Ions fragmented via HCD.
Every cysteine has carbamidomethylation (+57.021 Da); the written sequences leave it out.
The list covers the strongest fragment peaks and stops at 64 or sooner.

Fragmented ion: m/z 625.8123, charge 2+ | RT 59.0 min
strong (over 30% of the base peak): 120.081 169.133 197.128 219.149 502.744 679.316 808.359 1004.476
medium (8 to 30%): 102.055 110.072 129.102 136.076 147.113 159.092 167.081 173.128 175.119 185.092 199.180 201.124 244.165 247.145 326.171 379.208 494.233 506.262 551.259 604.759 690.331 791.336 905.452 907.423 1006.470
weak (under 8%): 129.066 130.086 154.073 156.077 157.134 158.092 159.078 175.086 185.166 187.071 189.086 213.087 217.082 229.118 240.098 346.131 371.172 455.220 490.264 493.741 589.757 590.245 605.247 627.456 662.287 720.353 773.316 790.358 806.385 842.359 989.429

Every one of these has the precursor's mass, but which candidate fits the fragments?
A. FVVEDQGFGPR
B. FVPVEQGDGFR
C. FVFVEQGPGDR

B
A count of matched b and y ions gives 4 for A, 10 for B and 4 for C.

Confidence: very strong, 99%
Explained peaks:
Imm-E	102.055
Imm-F	120.081
y_1-NH3	158.092
VP-CO internal	169.133
y_1	175.119
VP internal	197.128
VE-CO internal	201.124
a_2	219.149
VE internal	229.118
b_2	247.145
PVE internal	326.171
y_3	379.208
y_9-H2O^2	493.741
y_4	494.233
y_9^2	502.744
y_5	551.259
y_6-NH3	662.287
y_6	679.316
y_7-H2O	790.358
y_7-NH3	791.336
y_7	808.359
y_8	907.423
y_9	1004.476